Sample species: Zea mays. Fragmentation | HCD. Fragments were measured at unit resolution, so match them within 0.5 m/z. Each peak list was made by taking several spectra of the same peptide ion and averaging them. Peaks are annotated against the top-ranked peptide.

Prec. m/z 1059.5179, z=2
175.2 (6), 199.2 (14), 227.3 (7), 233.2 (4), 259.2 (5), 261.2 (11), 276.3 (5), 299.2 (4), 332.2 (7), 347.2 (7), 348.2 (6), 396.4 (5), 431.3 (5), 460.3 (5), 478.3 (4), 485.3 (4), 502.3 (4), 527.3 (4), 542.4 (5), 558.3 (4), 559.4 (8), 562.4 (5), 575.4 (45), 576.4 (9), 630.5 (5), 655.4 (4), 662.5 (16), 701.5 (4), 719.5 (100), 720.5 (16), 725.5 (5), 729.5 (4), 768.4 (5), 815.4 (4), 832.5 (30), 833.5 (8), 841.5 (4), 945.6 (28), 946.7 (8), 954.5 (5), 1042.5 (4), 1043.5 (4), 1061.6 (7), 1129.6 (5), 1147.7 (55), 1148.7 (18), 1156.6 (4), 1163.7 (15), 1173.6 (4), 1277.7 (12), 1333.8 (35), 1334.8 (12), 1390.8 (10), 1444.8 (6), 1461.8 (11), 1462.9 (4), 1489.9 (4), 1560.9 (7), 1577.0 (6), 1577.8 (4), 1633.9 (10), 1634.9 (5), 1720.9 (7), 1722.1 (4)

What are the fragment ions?
719.5	y7
1147.7	y11
575.4	y5
1333.8	y12
832.5	y8
945.6	y9
1148.7	y11 isotope
720.5	y7 isotope
662.5	y6
199.2	a2
1334.8	y12 isotope
1461.8	y13
1633.9	y15
576.4	y5 isotope
833.5	y8 isotope
227.3	b2
347.2	y3
1720.9	y16
1444.8	y13-NH3
175.2	y1
1577.0	y14
542.4	b6
1129.6	y11-H2O
460.3	y4-H2O
259.2	y2-NH3
276.3	y2
768.4	b8-NH3
1634.9	y15 isotope
954.5	b9-NH3
701.5	y7-H2O
1722.1	y16 isotope
558.3	y5-NH3
815.4	y8-NH3
1462.9	y13 isotope
1173.6	b11
485.3	b5
478.3	y4
1577.8	y14 isotope
1156.6	b11-NH3

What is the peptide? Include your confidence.
ILGNSGDQWSDLIGSPMATR [0.99]

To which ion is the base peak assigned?
Peak m/z 719.5 -> y7: the last 7 residues (GSPMATR), charge 1+.

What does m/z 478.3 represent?
That peak, m/z 478.3, is y4: the last 4 residues (MATR), charge 1+.